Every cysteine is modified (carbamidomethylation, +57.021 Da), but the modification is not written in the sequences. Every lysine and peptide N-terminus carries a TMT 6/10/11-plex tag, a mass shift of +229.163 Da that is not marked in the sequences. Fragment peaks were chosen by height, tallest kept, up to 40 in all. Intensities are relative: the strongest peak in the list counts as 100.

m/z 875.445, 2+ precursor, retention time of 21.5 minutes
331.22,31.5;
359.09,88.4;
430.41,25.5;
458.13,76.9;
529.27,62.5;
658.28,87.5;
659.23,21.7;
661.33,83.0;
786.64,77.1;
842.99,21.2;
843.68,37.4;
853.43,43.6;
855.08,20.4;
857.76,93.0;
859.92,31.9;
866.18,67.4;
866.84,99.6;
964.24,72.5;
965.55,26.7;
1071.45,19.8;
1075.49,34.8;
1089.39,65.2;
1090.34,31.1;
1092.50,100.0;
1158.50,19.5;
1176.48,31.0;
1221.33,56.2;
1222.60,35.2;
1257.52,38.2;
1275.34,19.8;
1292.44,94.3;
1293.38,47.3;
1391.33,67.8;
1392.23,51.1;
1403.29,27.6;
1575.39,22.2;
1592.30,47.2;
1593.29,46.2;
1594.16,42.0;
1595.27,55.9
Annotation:
331.22,a1
359.09,b1
430.41,a2 or y8-H2O++
458.13,b2
529.27,b3
658.28,b4
659.23,b4 isotope
661.33,y6
855.08,b6-H2O
866.18,p-H2O++
964.24,y9
1071.45,b8-H2O
1089.39,b8
1090.34,b8 isotope
1092.50,y10
1158.50,b9-H2O
1176.48,b9
1221.33,y11
1257.52,b10-H2O
1275.34,b10 or y12-NH3
1292.44,y12
1293.38,y12 isotope
1391.33,y13
1392.23,y13 isotope
1403.29,b11
1575.39,b13
Ranking:
#1 EVAEQSSESVQTAR - confident, 99%
Chemical formula: C68[13C]4H121N20[15N]O29
Share of listed intensity explained: 66%
Backbone bonds with an ion: 9 of 13
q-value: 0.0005
Source protein: Epsin-2 (Epn2, Q8CHU3)
Residues: 232-245
Protein's organism: Mus musculus
Neutral mass: 1748.875 Da
Residues the ladder does not order: S6-E8, V10-Q11, T12-A13

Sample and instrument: The study covers Homo sapiens and Mus musculus. The proteins were cleaved with trypsin. The fragmentation method was CID. Fragment masses are of low resolution, good to about 0.5 m/z.